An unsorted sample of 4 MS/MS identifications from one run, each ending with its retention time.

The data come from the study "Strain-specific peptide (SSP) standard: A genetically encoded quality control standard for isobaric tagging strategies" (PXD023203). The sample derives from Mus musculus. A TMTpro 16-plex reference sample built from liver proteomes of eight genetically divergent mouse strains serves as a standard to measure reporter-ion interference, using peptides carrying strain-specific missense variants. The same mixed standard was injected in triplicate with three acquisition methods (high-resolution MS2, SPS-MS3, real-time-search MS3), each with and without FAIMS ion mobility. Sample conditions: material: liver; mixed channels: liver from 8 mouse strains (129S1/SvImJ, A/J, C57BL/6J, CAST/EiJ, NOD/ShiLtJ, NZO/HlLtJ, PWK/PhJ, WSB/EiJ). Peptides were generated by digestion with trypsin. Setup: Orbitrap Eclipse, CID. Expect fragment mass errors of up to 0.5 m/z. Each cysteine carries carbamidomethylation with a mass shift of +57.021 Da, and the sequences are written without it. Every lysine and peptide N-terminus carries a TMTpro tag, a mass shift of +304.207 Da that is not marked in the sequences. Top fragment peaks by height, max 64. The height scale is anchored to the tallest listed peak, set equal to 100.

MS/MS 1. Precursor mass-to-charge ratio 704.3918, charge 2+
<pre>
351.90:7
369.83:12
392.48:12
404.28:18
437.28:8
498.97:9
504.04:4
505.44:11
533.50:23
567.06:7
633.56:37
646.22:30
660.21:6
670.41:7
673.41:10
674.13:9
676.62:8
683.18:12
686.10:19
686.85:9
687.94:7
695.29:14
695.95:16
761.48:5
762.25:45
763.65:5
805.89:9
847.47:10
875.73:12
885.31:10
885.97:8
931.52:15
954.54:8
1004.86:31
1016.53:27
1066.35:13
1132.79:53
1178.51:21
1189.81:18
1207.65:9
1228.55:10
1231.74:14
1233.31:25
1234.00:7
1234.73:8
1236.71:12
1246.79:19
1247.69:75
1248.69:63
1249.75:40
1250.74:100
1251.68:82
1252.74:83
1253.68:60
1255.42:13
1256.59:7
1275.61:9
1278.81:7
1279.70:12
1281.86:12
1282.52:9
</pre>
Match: SLQELEQTR
Match probability: 0.99
Assigned peaks: 392.48 [b1], 404.28 [y3], 505.44 [b2], 533.50 [y4], 633.56 [b3], 646.22 [y5], 695.29 [p-H2O^2], 762.25 [b4], 875.73 [b5], 1016.53 [y8], 1132.79 [b7]
RT: 47.5 min

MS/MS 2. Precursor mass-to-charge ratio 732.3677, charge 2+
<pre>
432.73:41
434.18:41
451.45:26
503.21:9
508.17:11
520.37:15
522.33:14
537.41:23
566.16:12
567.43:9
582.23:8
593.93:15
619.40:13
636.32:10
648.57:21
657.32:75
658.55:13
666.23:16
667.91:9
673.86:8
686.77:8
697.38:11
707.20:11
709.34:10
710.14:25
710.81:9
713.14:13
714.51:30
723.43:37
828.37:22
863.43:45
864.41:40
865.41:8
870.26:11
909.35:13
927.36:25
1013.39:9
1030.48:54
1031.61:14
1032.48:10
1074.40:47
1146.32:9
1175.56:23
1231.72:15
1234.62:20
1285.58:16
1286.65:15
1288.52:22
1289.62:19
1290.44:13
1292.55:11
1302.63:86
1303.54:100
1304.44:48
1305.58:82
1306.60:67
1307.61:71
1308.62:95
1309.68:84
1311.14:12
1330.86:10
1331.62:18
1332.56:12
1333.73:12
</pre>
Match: ECFSVFTNR
Match probability: 0.99
Assigned peaks: 434.18 [b1], 537.41 [y4], 566.16 [a2], 636.32 [y5], 828.37 [b4], 870.26 [y7], 909.35 [b5-H2O], 927.36 [b5], 1030.48 [y8], 1031.61 [y8+i], 1074.40 [b6], 1175.56 [b7]
RT: 69.2 min

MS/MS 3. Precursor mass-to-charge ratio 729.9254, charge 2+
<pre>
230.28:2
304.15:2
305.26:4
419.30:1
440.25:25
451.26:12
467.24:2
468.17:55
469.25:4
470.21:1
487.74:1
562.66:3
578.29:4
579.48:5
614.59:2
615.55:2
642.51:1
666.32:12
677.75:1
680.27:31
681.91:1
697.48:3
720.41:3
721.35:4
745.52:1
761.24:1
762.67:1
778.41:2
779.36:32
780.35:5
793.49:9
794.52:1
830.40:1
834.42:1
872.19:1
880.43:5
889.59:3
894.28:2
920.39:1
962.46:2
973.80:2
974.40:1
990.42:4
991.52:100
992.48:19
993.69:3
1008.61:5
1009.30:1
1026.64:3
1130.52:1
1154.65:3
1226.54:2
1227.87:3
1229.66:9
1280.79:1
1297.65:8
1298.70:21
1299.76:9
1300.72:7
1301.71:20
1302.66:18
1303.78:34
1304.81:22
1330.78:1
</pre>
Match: YPDISQK
Match probability: 0.99
Assigned peaks: 440.25 [a1], 451.26 [y1], 468.17 [b1], 469.25 [b1+i], 579.48 [y2], 666.32 [y3], 680.27 [b3], 779.36 [y4], 780.35 [y4+i], 793.49 [b4], 794.52 [b4+i], 880.43 [b5], 990.42 [b6-H2O], 991.52 [y6], 992.48 [y6+i], 1008.61 [b6]
RT: 49.1 min

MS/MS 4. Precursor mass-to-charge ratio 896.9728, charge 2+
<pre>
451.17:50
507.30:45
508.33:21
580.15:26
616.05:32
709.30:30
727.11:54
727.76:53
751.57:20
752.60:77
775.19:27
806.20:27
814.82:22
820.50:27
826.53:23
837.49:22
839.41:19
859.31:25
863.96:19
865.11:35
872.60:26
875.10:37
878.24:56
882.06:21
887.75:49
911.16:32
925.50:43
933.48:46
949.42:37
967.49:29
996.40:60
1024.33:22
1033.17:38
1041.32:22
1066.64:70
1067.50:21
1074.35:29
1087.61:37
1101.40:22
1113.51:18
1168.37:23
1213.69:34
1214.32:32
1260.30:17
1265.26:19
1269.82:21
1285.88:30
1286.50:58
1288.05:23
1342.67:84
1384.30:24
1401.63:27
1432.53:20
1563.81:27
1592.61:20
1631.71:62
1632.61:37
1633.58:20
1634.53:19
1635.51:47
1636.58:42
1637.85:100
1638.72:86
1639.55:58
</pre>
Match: SDMNSQVFEK
Match probability: 0.99
Assigned peaks: 451.17 [y1], 507.30 [b2], 580.15 [y2], 752.60 [b4], 826.53 [y4], 839.41 [b5], 887.75 [p-H2O^2], 967.49 [b6], 1066.64 [b7], 1067.50 [b7+i], 1213.69 [b8], 1286.50 [y8], 1342.67 [b9], 1401.63 [y9]
RT: 59.7 min